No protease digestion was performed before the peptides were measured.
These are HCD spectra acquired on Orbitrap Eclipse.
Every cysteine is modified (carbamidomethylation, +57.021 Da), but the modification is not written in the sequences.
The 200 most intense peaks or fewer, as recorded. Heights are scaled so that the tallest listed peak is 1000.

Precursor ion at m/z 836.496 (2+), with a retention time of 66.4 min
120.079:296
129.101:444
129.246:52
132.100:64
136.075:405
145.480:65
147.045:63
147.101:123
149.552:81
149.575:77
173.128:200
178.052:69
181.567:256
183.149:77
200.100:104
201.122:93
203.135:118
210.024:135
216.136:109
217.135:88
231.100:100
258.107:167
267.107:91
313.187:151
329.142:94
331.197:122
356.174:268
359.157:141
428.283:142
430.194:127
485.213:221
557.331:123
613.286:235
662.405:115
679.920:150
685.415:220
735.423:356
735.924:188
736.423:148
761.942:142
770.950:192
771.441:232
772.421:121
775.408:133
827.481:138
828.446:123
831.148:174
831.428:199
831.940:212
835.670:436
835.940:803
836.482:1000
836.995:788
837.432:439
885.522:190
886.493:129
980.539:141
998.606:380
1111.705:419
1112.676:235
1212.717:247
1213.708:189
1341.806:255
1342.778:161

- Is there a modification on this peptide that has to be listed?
  Negative.

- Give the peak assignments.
  y1 = 132.100 | y2 = 203.135 | y3 = 331.197 | b2 = 216.136 | b4 = 428.283 | b5 = 557.331 | b6 = 685.415 | b8 = 885.522 | b9 = 998.606 | b10 = 1111.705 | b12 = 1341.806 | b13^2 = 735.423 | b14^2 = 770.950 | y3-H2O = 313.187 | b12-H2O^2 = 662.405 | b14-H2O^2 = 761.942 | precursor-H2O^2 = 827.481 | internal EQA = 329.142 | internal TEQ = 359.157 | internal TEQA = 430.194 | b13^2 13C = 735.924 | b13^2 13C2 = 736.423

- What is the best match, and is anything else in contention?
  KSIVEKSILLTEQAL - 0.99